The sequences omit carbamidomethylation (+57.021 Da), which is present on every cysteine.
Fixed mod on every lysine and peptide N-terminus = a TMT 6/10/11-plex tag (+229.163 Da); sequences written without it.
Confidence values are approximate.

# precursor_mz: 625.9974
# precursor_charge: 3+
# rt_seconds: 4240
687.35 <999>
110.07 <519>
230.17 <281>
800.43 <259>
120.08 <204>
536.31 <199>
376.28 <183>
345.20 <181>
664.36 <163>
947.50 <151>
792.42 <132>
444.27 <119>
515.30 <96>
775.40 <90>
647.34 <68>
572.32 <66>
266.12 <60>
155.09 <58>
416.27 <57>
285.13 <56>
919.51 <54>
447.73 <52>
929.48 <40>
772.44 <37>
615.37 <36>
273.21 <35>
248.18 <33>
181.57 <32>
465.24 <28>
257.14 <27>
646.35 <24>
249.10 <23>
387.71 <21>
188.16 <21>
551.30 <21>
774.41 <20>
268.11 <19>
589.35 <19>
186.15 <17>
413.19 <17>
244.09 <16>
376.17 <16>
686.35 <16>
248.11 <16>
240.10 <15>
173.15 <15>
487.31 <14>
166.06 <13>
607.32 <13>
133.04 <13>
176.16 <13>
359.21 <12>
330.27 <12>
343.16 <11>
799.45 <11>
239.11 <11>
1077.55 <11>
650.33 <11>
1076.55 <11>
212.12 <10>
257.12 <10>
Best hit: DVAGDIFHQQCK (confident)
Precursor error: -0.6 ppm
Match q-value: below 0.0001
Species: Mus musculus
Measured neutral mass: 1874.970 Da
Assigned peaks: 110.07 immonium H, 120.08 immonium F, 133.04 immonium C(cam), 230.17 cleaved tag, 244.09 internal AGD, 257.12 internal QQ, 257.14 internal FH-CO, 266.12 internal HQ, 285.13 internal FH, 343.16 internal VAGD, 345.20 b1, 376.28 y1, 413.19 internal FHQ, 416.27 a2, 444.27 b2, 465.24 y5++, 487.31 a3, 515.30 b3, 536.31 y2, 572.32 b4, 646.35 y3-H2O, 647.34 y3-NH3, 664.36 y3, 687.35 b5, 772.44 a6, 774.41 y4-H2O, 775.40 y4-NH3, 792.42 y4, 800.43 b6, 919.51 a7, 929.48 y5, 947.50 b7, 1076.55 y6, 1077.55 y6 isotope

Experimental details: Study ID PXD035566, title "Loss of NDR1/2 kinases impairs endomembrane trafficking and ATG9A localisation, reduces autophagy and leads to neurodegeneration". The material is from Mus musculus. Recorded for this sample: strain: C57BL/6J background; material: hippocampus; time: postnatal day 20; extract: total proteome (phospho-enrichment flow-through), high-pH reversed-phase fraction; tmt mix: 5 control and 5 Ndr1/2 double knockout hippocampi; fraction: high-pH fraction 4. Proteolysis was carried out with trypsin. MS/MS on Orbitrap Eclipse, fragmentation by HCD.